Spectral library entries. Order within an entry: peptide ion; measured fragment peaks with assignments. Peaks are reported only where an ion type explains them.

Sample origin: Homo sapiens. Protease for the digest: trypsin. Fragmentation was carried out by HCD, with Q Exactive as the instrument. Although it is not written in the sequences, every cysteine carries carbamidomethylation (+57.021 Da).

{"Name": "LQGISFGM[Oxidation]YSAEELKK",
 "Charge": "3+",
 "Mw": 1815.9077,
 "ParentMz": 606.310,
 "msms": [[129.103, 999, "y1-H2O"], [130.087, 280, "y1-NH3"], [136.076, 771, "Imm-Y"], [143.118, 486, "internal-GI-CO"], [147.113, 370, "y1"], [171.113, 233, "internal-GI"], [205.065, 200, "internal-GM[Oxidation]"], [207.113, 516, "internal-SF-CO"], [225.124, 401, "b2-NH3"], [235.107, 155, "internal-SF"], [240.135, 230, "internal-GIS-H2O"], [242.150, 578, "b2"], [242.187, 191, "internal-LK"], [258.145, 288, "internal-GIS"], [275.208, 233, "y2"], [282.145, 106, "b3-NH3"], [292.129, 199, "internal-SFG"], [299.172, 248, "b3"], [330.130, 106, "internal-AEE"], [388.293, 194, "y3"], [517.335, 203, "y4"], [586.294, 94, "y10^2"], [717.414, 294, "y6"], [804.447, 672, "y7"], [967.504, 596, "y8"], [1107.564, 447, "y10-CH4SO"]]}
Conf.: 0.99

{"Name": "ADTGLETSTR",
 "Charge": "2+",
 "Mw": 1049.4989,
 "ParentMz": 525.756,
 "msms": [[74.061, 484, "Imm-T"], [84.045, 130, "Imm-E-H2O"], [86.097, 738, "Imm-L/I"], [143.118, 93, "internal-GL-CO"], [159.076, 380, "a2"], [171.113, 80, "internal-GL"], [175.119, 253, "y1"], [187.071, 336, "b2"], [189.087, 82, "internal-TS"], [199.072, 41, "internal-DT-H2O"], [215.139, 91, "internal-LE-CO"], [217.081, 73, "internal-DT"], [243.134, 110, "internal-LE"], [254.150, 112, "internal-TGL-H2O"], [270.107, 41, "b3-H2O"], [272.161, 73, "internal-TGL"], [288.119, 81, "b3"], [327.130, 127, "b4-H2O"], [363.199, 201, "y3"], [423.720, 42, "y8-H2O^2"], [458.228, 43, "b5"], [464.246, 581, "y4"], [575.274, 141, "y5-H2O"], [593.288, 999, "y5"], [706.372, 286, "y6"], [763.392, 552, "y7"], [864.437, 227, "y8"]]}
Conf.: 0.99

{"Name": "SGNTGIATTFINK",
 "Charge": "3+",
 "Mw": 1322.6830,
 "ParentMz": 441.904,
 "msms": [[117.067, 310, "a2"], [120.082, 999, "Imm-F"], [129.103, 632, "y1-H2O"], [130.087, 397, "y1-NH3"], [145.062, 312, "b2"], [147.114, 574, "y1"], [155.083, 89, "internal-AT-H2O"], [172.073, 97, "internal-GN"], [173.093, 111, "internal-AT"], [216.100, 179, "internal-NT"], [221.130, 247, "internal-TF-CO"], [243.146, 105, "y2-H2O"], [244.131, 198, "y2-NH3"], [249.124, 184, "internal-TF"], [255.111, 94, "internal-GNT-H2O"], [261.158, 780, "y2"], [273.123, 117, "internal-GNT"], [374.242, 253, "y3"], [399.166, 219, "b5-H2O"], [417.175, 130, "b5"], [513.236, 90, "b6-NH3"], [521.312, 224, "y4"], [622.359, 150, "y5"], [723.407, 101, "y6"], [776.433, 162, "y7-H2O"]]}
Conf.: 0.99